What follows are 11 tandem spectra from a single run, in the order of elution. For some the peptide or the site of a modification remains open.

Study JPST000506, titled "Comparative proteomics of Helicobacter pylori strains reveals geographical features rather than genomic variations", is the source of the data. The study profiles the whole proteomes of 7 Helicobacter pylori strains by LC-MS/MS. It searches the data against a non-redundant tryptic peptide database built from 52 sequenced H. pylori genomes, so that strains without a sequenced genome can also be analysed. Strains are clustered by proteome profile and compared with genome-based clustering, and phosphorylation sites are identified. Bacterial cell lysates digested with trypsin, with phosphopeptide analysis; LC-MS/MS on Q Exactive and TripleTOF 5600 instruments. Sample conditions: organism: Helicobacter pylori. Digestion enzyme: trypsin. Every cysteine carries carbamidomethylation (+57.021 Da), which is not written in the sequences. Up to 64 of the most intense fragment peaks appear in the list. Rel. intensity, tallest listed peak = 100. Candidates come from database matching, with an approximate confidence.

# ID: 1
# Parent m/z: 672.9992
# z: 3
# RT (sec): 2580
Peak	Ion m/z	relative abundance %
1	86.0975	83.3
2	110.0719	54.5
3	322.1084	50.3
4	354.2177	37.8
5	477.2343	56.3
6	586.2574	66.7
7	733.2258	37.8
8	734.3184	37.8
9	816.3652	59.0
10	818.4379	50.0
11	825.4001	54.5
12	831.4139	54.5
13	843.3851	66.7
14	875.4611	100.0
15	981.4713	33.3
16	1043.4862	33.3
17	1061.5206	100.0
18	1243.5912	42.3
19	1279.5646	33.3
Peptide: IVNENGESIGEGDILENSK
Reliability: 65%
Lower-ranked matches: IVNENGESLGEGDILENSK (20%)
Leucine and isoleucine cannot be told apart here.
Labelled peaks (top candidate):
477.2343 y4+
818.4379 y7+
875.4611 y8+
1061.5206 y10+
843.3851 b8+
1043.4862 y10-H2O+
86.0975 L/I immonium

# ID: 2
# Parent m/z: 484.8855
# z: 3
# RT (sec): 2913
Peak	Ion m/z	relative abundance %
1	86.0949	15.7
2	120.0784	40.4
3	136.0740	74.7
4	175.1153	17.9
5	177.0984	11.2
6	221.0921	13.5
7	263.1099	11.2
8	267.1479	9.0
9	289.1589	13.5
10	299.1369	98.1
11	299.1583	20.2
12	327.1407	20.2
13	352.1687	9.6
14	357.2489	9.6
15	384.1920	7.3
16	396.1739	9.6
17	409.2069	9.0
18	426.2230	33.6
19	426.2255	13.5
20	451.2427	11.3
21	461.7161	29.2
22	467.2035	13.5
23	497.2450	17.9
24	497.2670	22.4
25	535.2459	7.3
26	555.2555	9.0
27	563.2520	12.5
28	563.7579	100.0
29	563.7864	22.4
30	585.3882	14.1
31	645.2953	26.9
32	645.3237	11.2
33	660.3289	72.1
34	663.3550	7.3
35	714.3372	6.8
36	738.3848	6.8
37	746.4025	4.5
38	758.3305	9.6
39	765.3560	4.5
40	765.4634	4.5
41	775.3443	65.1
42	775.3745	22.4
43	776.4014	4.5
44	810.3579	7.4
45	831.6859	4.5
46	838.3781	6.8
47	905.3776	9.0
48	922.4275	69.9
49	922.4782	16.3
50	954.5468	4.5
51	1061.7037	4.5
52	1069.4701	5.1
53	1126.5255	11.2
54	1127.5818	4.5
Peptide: YYGFFDYAHNR
Reliability: 99%
Labelled peaks:
289.1589 y2+
426.2230 y3+
497.2670 y4+
660.3289 y5+
775.3443 y6+
922.4275 y7+
461.7161 y7++
1069.4701 y8+
535.2459 y8++
1126.5255 y9+
563.7579 y9++
645.2953 y10++
327.1407 b2+
758.3305 y6-NH3+
905.3776 y7-NH3+
555.2555 y9-NH3++
299.1369 a2+
221.0921 internal YG
352.1687 internal GFF
120.0784 F immonium
136.0740 Y immonium

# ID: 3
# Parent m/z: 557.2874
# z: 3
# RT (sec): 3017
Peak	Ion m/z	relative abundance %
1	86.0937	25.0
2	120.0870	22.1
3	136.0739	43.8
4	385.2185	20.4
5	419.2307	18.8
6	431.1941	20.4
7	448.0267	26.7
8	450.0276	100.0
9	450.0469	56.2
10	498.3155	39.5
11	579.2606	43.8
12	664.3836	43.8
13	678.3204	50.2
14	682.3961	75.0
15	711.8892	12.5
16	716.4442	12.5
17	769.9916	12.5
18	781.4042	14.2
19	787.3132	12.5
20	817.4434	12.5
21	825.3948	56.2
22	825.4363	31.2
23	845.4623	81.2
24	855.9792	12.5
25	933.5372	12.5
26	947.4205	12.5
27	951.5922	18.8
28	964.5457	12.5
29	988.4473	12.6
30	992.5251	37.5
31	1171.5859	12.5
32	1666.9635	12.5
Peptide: RLDIPSYFVCSGQK
Reliability: 90%
Labelled peaks:
419.2307 y4+
579.2606 y5+
678.3204 y6+
825.3948 y7+
988.4473 y8+
385.2185 b3+
498.3155 b4+
682.3961 b6+
845.4623 b7+
992.5251 b8+
664.3836 b6-H2O+
86.0937 L/I immonium
136.0739 Y immonium

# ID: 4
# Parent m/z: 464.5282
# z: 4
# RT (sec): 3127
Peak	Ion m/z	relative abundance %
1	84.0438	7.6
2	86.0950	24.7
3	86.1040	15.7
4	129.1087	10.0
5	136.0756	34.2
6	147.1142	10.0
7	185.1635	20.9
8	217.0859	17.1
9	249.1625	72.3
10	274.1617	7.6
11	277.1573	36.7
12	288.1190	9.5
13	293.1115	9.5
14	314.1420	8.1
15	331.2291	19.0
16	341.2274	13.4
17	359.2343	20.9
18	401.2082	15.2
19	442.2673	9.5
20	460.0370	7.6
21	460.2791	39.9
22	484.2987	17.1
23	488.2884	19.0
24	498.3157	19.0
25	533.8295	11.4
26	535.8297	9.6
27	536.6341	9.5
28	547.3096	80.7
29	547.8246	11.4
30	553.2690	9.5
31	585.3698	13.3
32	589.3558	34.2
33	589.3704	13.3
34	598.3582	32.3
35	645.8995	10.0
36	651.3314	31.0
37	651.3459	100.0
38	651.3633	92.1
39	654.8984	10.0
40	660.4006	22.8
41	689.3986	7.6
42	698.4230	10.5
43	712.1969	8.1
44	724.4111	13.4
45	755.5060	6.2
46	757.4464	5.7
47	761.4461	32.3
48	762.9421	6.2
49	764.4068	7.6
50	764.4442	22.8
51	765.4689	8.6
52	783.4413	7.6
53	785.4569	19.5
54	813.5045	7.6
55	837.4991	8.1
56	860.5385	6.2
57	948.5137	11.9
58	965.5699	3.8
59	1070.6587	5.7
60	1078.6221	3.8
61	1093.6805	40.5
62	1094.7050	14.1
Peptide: IVQLGHHPLVTLSEAIK
Reliability: 45%
Lower-ranked matches: IVQLGHHPLVTLSEALK (45%)
Leucine and isoleucine cannot be told apart here.
Labelled peaks (top candidate):
147.1142 y1+
331.2291 y3+
460.2791 y4+
547.3096 y5+
274.1617 y5++
660.4006 y6+
761.4461 y7+
1070.6587 y10+
535.8297 y10++
341.2274 b3+
785.4569 b7+
547.8246 b10++
598.3582 b11++
654.8984 b12++
698.4230 b13++
762.9421 b14++
442.2673 y4-H2O+
589.3558 b11-H2O++
645.8995 b12-H2O++
689.3986 b13-H2O++
185.1635 a2+
288.1190 internal SEA
401.2082 internal LSEA
84.0438 E-H2O immonium
86.0950 L/I immonium

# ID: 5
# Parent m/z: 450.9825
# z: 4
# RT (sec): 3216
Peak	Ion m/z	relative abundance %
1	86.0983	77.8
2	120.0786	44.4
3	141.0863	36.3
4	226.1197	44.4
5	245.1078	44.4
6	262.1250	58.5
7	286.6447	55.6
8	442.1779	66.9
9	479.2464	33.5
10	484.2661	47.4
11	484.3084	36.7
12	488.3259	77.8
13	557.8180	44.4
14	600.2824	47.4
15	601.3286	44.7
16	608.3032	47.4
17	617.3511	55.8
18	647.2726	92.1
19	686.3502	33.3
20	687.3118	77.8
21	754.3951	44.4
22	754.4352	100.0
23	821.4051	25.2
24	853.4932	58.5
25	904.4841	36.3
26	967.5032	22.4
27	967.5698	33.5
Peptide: GEHLYSFNVHELLDK
Reliability: 90%
Labelled peaks:
617.3511 y5+
754.3951 y6+
853.4932 y7+
967.5032 y8+
484.2661 y8++
600.2824 b5+
687.3118 b6+
86.0983 L/I immonium
120.0786 F immonium

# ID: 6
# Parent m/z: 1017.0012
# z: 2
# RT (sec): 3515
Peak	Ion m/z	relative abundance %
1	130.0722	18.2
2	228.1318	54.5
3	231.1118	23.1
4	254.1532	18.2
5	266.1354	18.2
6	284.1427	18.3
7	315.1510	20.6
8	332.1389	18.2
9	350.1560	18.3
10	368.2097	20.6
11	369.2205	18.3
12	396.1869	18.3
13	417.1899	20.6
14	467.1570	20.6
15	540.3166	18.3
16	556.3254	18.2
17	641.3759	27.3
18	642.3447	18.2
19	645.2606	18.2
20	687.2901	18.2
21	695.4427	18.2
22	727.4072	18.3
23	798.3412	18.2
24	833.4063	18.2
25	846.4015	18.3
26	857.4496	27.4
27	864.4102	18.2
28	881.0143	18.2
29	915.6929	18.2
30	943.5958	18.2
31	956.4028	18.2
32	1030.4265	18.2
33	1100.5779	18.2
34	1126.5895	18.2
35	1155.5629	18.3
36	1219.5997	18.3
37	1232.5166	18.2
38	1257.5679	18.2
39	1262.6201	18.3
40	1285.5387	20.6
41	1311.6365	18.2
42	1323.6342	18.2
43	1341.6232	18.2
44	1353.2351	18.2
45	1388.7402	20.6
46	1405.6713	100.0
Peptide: VQVM[+15.9949]GIDAGGTMTDTFFVK
Reliability: 35%
Lower-ranked matches: VQVMGIDAGGTM[+15.9949]TDTFFVK (25%)
The peaks do not settle the modification site.
Labelled peaks (top candidate):
540.3166 y4+
641.3759 y5+
857.4496 y7+
228.1318 b2+
1257.5679 y12-NH3+

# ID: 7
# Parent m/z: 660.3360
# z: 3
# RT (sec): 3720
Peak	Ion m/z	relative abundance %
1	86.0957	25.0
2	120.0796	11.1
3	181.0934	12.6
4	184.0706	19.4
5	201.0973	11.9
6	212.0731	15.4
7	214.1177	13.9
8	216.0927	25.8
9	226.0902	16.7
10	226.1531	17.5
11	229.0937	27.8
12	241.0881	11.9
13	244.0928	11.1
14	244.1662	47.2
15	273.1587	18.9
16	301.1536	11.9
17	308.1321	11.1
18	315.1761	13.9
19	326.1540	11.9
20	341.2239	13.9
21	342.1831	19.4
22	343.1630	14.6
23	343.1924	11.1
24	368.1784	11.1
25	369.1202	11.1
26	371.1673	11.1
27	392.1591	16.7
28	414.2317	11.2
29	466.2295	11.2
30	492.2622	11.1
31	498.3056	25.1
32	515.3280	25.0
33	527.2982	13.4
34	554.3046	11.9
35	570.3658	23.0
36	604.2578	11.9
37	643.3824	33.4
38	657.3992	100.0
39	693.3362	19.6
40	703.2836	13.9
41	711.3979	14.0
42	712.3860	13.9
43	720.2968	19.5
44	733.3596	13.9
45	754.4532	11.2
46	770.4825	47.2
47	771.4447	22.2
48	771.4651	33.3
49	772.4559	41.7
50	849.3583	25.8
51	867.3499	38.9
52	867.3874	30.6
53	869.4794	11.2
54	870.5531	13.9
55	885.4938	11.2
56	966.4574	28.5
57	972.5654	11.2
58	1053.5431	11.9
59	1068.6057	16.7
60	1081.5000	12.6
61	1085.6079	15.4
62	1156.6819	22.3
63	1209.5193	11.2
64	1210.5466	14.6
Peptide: EPGSGYEFVNEISGGVIPK
Reliability: 90%
Labelled peaks:
244.1662 y2+
570.3658 y6+
657.3992 y7+
770.4825 y8+
720.2968 b7+
867.3499 b8+
1209.5193 b11+
849.3583 b8-H2O+
301.1536 internal SGGV
343.1630 internal VNE
86.0957 L/I immonium
120.0796 F immonium

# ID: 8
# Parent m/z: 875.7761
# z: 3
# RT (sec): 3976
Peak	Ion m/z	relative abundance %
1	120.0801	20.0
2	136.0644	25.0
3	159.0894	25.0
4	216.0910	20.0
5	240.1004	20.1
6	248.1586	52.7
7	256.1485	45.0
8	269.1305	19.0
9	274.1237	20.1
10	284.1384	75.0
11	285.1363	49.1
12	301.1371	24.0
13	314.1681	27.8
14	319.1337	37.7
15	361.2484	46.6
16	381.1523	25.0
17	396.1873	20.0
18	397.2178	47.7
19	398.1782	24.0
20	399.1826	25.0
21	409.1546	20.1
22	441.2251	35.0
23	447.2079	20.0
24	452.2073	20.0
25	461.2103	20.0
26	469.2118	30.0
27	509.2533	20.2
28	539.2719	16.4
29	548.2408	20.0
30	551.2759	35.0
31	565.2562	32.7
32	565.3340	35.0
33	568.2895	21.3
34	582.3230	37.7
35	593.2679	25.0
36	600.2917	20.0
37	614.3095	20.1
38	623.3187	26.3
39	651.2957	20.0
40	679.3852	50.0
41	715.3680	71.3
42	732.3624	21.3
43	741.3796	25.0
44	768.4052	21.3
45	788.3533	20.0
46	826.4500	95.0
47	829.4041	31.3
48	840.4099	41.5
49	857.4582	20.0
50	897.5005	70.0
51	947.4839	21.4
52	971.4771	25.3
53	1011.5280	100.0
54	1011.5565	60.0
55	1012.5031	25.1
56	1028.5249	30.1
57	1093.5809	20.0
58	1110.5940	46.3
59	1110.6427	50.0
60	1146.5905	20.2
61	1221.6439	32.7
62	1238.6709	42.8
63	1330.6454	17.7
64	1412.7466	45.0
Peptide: ANPWLGNFAAGNSSQVNAFNGFITK
Reliability: 90%
Labelled peaks:
248.1586 y2+
361.2484 y3+
565.3340 y5+
679.3852 y6+
826.4500 y7+
897.5005 y8+
1011.5280 y9+
1110.5940 y10+
1238.6709 y11+
469.2118 b4+
971.4771 b9+
1093.5809 y10-NH3+
1221.6439 y11-NH3+
441.2251 a4+
568.2895 internal PWLGN
120.0801 F immonium
159.0894 W immonium

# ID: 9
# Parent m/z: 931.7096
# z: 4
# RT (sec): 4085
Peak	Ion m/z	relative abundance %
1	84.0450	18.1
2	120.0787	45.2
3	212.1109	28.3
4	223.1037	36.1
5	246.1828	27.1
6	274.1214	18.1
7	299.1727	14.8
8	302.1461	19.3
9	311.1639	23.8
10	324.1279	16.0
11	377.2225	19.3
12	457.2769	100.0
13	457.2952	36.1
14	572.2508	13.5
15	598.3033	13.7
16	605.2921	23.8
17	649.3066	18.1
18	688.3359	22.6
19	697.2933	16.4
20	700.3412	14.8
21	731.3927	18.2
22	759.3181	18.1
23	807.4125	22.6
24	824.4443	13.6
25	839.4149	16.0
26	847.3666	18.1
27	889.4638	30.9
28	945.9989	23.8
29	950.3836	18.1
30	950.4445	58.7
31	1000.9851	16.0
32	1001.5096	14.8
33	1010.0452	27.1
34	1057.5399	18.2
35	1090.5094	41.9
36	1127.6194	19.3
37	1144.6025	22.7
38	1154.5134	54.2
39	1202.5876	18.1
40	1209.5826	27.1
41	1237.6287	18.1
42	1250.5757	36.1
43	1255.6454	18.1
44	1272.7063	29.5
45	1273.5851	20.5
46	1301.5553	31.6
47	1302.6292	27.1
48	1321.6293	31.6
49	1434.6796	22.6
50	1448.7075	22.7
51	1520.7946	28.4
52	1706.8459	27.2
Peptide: SYQNRSVDM[+15.9949]GFFSGIQLAGETFQSTLRDDPNVK
Reliability: 90%
Labelled peaks:
246.1828 y2+
457.2769 y4+
1144.6025 y10+
1520.7946 y13+
1706.8459 y15+
945.9989 y17++
649.3066 b5+
950.4445 b8+
1154.5134 b10+
1301.5553 b11+
1255.6454 y11-NH3+
1001.5096 y18-NH3++
1057.5399 y19-H2O++
759.3181 b13-H2O++
1000.9851 b18-NH3++
223.1037 a2+
299.1727 internal GIQ
84.0450 E-H2O immonium
120.0787 F immonium

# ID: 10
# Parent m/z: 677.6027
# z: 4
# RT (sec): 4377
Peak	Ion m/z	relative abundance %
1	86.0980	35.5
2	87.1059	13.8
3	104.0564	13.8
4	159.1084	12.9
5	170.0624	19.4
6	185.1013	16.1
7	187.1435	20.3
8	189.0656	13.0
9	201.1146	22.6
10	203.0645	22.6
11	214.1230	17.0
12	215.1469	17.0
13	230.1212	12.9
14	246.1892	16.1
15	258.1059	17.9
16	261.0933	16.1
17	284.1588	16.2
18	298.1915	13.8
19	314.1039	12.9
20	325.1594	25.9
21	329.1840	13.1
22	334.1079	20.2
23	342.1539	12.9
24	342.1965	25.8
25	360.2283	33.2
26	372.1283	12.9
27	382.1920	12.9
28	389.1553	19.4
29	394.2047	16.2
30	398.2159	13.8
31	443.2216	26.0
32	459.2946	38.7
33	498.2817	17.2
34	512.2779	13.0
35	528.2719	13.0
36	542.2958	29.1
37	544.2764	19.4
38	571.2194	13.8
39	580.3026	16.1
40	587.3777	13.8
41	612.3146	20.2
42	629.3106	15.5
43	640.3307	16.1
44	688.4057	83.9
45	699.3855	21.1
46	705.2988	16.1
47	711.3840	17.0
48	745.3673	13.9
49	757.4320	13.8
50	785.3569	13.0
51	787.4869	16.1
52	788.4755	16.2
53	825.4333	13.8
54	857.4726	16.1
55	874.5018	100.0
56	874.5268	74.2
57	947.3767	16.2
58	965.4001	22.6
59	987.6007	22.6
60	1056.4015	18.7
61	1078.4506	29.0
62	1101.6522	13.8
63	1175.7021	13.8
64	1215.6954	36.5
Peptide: SDMGSVQMELVTTINNISVTQVNVK
Reliability: 90%
Labelled peaks:
360.2283 y3+
459.2946 y4+
688.4057 y6+
874.5018 y8+
987.6007 y9+
203.0645 b2+
334.1079 b3+
705.2988 b7+
1078.4506 b10+
857.4726 y8-NH3+
947.3767 b9-H2O+
329.1840 internal TIN
86.0980 L/I immonium

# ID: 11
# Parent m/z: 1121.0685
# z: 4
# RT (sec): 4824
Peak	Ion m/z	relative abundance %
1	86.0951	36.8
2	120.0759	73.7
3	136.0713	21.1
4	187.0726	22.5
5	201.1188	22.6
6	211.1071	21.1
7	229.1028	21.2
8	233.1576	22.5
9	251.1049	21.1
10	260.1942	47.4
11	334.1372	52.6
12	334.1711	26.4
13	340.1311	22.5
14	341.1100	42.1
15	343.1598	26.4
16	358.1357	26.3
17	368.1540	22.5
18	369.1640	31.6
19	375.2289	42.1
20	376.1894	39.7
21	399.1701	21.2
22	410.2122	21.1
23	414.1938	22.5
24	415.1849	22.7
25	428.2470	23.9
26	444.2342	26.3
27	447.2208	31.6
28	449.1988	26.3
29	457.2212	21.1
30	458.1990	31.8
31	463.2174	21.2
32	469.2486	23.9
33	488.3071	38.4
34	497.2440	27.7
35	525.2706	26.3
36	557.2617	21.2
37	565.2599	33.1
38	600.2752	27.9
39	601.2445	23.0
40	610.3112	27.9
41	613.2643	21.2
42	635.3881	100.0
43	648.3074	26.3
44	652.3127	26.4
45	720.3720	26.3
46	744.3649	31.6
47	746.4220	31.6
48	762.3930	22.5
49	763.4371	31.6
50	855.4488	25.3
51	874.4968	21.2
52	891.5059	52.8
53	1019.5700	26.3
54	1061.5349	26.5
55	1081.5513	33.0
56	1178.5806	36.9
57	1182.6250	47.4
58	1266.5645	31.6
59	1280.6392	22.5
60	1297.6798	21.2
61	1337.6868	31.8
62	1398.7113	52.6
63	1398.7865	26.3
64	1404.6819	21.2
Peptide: ADFISNLESSSDVAGLFADYLVQNDLQGLTDYQQQFLDLK
Reliability: 45%
Lower-ranked matches: ADFISNLESSSDVAGLFADYLVQNDIQGLTDYQQQFLDLK (45%)
Leucine and isoleucine cannot be told apart here.
Labelled peaks (top candidate):
260.1942 y2+
375.2289 y3+
488.3071 y4+
635.3881 y5+
763.4371 y6+
891.5059 y7+
1019.5700 y8+
1182.6250 y9+
1297.6798 y10+
1398.7113 y11+
187.0726 b2+
334.1372 b3+
447.2208 b4+
648.3074 b6+
1266.5645 b12+
746.4220 y6-NH3+
1280.6392 y10-NH3+
744.3649 b7-NH3+
376.1894 internal DFI
86.0951 L/I immonium